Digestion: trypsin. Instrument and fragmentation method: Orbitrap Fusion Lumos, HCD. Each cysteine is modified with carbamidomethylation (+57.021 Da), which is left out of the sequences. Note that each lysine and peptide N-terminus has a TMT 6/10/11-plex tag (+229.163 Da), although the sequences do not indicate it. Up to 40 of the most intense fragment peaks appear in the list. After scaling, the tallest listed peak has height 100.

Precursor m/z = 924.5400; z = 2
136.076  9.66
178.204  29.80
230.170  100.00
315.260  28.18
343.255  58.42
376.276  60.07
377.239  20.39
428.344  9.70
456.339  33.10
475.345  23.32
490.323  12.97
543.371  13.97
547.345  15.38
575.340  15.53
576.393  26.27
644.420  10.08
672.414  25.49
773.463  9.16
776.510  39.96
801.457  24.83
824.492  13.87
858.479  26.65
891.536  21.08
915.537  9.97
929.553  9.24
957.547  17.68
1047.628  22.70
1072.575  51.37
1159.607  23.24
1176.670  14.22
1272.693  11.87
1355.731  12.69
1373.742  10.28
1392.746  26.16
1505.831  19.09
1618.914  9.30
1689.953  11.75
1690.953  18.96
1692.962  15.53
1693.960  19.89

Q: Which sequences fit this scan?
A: {"LISEEGVDSLTVK": "99%"}

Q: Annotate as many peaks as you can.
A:
  230.170 intact tag
  315.260 a1
  343.255 b1
  376.276 y1
  428.344 a2
  456.339 b2
  475.345 y2
  543.371 b3
  576.393 y3
  644.420 a4
  672.414 b4
  773.463 a5
  776.510 y5
  801.457 b5
  858.479 b6
  891.536 y6
  915.537 prec-H2O++
  929.553 a7
  957.547 b7
  1047.628 y8
  1072.575 b8
  1159.607 b9
  1176.670 y9
  1272.693 b10
  1355.731 b11-H2O
  1373.742 b11
  1392.746 y11
  1505.831 y12

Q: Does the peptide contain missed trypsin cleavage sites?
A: Zero.

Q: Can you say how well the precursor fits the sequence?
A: Taking 924.5401 as the calculated m/z, the error equals -0.2 ppm.